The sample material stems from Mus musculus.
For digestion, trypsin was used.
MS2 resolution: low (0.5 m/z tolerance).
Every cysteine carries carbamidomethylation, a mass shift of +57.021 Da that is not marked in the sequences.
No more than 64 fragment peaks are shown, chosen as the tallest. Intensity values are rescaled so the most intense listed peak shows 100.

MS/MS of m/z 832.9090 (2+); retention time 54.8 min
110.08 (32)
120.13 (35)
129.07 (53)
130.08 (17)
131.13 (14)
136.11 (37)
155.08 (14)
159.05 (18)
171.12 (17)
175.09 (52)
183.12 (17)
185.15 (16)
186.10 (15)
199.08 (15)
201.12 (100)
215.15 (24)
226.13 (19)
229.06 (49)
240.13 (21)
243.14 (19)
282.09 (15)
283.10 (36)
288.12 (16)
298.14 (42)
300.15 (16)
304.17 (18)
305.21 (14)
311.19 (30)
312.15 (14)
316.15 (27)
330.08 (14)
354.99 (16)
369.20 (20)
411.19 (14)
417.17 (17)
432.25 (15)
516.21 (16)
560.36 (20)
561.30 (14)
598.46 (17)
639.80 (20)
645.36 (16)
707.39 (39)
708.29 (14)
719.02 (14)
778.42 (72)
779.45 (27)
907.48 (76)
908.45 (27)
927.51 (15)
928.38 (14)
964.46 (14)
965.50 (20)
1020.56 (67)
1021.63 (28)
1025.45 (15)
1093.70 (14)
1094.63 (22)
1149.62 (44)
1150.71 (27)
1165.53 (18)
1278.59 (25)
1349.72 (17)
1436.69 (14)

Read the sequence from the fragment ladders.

Converting the precursor at m/z 832.9090 (2+) to neutral mass gives 1663.803 Da.

In the y series, reading runs from the C-terminus and begins at water plus a proton (19.018):
y1 175.09: +156.07 = R
y2 304.17: +129.08 = E
y3 432.25: +128.08 = K/Q
y4 560.36: +128.11 = K/Q
y5 707.39: +147.03 = F
y6 778.42: +71.03 = A
y7 907.48: +129.06 = E
y8 1020.56: +113.08 = L/I
y9 1149.62: +129.06 = E
y10 1278.59: +128.97 = E
y11 1349.72: +71.13 = A
y12 1436.69: +86.97 = S
The whole peptide (MH+) lies 228.12 above the last y ion, matching maybe D + L/I, or E + V, or M + P, or N + N; order not shown

The b series goes from the N-terminus, and its starting value is a proton (1.007):
b2 229.06: +228.05 = maybe D + L/I, or E + V, or M + P, or N + N; order not shown
b3 316.15: +87.09 = S
b5 516.21: +200.06 = maybe A + E, or L/I + S, or T + V; order not shown
b6 645.36: +129.15 = E

Partial sequence: <228.05>SAEELEAF(K/Q)(K/Q)ER. Mass does not tell L from I, so L stands for either.

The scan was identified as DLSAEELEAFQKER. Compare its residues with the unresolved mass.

DL weighs 228.111, for the gap of 228.05.
Its calculated mass is 1663.805 Da, and the precursor gives 1663.803.

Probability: 99%
Matched peaks: 175.09: y1 | 304.17: y2 | 432.25: y3 | 560.36: y4 | 707.39: y5 | 778.42: y6 | 907.48: y7 | 1020.56: y8 | 1149.62: y9 | 1278.59: y10 | 639.80: y10^2 | 1349.72: y11 | 1436.69: y12 | 719.02: y12^2 | 229.06: b2 | 316.15: b3 | 516.21: b5 | 645.36: b6 | 298.14: b3-H2O | 369.20: b4-H2O | 201.12: a2 | 288.12: a3 | 120.13: F immonium | 708.29: y5 iso1 | 779.45: y6 iso1 | 908.45: y7 iso1 | 1021.63: y8 iso1 | 1150.71: y9 iso1